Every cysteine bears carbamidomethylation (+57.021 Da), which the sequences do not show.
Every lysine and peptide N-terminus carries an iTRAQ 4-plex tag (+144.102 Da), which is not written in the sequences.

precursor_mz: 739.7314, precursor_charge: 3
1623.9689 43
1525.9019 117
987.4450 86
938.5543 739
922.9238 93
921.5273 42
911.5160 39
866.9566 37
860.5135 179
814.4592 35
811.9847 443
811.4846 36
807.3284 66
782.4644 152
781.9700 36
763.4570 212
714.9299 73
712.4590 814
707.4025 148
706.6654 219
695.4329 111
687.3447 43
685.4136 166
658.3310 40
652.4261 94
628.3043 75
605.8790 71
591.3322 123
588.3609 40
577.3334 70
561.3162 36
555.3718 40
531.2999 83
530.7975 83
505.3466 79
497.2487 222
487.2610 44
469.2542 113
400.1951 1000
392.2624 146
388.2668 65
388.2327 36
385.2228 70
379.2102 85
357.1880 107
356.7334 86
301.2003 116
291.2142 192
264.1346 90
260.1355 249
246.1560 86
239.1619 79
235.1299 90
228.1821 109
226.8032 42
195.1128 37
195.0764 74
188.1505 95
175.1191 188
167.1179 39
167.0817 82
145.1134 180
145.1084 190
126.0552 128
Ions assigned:
175.1191  y1 +R
246.1560  y2 +A
712.4590  y5 +PPK
356.7334  y5^2+
938.5543  y7 +PE
605.8790  y8^2+ +K
714.9299  y10^2+ +AF
1525.9019  y11 +P
763.4570  y11^2+
811.9847  y12^2+ +P
860.5135  y13^2+ +P
260.1355  b1 +D
695.4329  y5-NH3
921.5273  y7-NH3
400.1951  b3-H3PO4
497.2487  b4-H3PO4
591.3322  b9-H3PO4^2+
167.1179  internal PP-CO
195.1128  internal PP
588.3609  internal PAFK
685.4136  internal PPAFK
782.4644  internal PPPAFK
814.4592  internal PAFKPE
145.1084  tag ion
ID: DAS(ph)PPPAFKPEPPKAR (almost certain)
Chemical formula: C90[13C]9H158N24[15N]3O28P
Error: +0.2 ppm
Intensity explained: 61%
Protein: Tight junction protein 2 (Tjp2, Q9Z0U1)
Position in protein: 966-981
Protein's organism: Mus musculus
Neutral mass: 2216.172 Da
Residues the ladder does not order: A2-S3, A7-F8, P10-E11, P12-K14

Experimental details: organism=Mus musculus. Recorded for this sample: material: primary astrocytes; extract: singly phosphorylated peptides; fraction: 2. Digest: trypsin. Source instrument: Q Exactive.